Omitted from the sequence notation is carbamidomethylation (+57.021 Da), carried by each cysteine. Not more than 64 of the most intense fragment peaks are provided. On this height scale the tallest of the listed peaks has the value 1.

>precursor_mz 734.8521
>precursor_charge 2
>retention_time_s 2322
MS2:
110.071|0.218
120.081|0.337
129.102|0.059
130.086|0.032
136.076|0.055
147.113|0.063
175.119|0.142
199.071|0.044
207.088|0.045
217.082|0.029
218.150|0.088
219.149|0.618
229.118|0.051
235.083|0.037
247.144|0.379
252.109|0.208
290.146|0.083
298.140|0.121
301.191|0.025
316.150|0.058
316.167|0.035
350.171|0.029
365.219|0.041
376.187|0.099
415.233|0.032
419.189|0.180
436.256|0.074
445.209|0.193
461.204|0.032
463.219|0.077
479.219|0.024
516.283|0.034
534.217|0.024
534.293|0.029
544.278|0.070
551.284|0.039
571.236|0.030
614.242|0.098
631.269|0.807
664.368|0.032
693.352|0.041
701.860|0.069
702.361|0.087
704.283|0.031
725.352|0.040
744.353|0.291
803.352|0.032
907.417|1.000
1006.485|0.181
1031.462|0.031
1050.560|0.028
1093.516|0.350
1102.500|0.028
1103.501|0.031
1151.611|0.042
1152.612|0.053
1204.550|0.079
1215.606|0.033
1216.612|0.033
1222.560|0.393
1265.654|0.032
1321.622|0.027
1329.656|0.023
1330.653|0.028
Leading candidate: FVESVYIPDEDR, probability 99%
Calculated monoisotopic mass: 1467.6882 Da
Precursor mass error: +1.0 ppm
Bond coverage: 11 of 11
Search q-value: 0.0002
Source protein: Probable dual-specificity RNA methyltransferase RlmN (rlmN, A0A2G9IEC2)
Position in protein: 92-103
Precursor neutral mass: 1467.690 Da
Stretches of unproven order: none
Marked peaks:
- 907.417: y7
- 631.269: y5
- 219.149: a2
- 1222.560: y10
- 247.144: b2
- 1093.516: y9
- 120.081: F immonium
- 744.353: y6
- 445.209: b4-H2O
- 1006.485: y8
- 419.189: y3
- 175.119: y1
- 298.140: VES-H2O internal
- 376.187: b3
- 614.242: y5-NH3
- 290.146: y2
- 1204.550: y10-H2O
- 463.219: b4
- 544.278: b5-H2O
- 316.150: VES internal
- 136.076: Y immonium
- 229.118: VE internal
- 199.071: ES-H2O internal
- 725.352: b6
- 350.171: SVY internal
- 217.082: ES internal
- 1321.622: y11
- 534.217: y4
Likely co-fragmented peptide: HNTGFM[Oxidation]VLDAFAK [z=2] - y1 147.113, y2 218.150, b2 252.109, y3 365.219, y4 436.256, y5 551.284, y6 664.368, b6 704.283, b7 803.352, b9 1031.462, b10 1102.500, y11 1215.606, y12 1329.656

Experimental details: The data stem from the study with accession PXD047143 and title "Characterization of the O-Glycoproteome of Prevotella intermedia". Taxonomy: Prevotella intermedia ATCC 25611 = DSM 20706. Conditions of this sample: strain: ATCC 25611. Proteins were proteolysed with trypsin. The spectra come from Orbitrap Fusion Lumos, and fragmentation was by HCD.